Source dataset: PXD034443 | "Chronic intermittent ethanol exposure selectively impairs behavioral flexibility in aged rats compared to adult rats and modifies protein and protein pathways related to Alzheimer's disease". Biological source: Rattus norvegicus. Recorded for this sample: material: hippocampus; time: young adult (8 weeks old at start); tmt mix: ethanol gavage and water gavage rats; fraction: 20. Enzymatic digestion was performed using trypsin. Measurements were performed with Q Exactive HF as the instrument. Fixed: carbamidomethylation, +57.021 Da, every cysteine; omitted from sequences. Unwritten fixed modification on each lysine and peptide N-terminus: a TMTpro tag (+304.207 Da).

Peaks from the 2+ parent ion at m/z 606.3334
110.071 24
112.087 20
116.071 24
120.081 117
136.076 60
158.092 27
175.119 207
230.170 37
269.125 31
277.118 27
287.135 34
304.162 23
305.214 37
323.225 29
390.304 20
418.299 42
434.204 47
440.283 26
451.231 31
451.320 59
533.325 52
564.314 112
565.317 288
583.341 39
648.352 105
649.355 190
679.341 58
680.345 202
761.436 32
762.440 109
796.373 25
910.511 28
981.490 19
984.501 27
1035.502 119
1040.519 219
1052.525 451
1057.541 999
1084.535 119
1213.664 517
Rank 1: IDDIFER (low, 55%) or IDDLFER (low, 45%)
The I/L forms fit the peaks equally well.
Neutral mass: 1210.652 Da
Fragment matches, assuming the first:
- 112.087: immonium R-NH3
- 120.081: immonium F
- 158.092: y1-NH3+
- 175.119: y1+
- 287.135: y2-NH3+
- 304.162: y2+
- 305.214: tag ion
- 390.304: a1+
- 418.299: b1+
- 434.204: y3-NH3+
- 451.231: y3+
- 533.325: b2+
- 564.314: y4+
- 648.352: b3+
- 679.341: y5+
- 761.436: b4+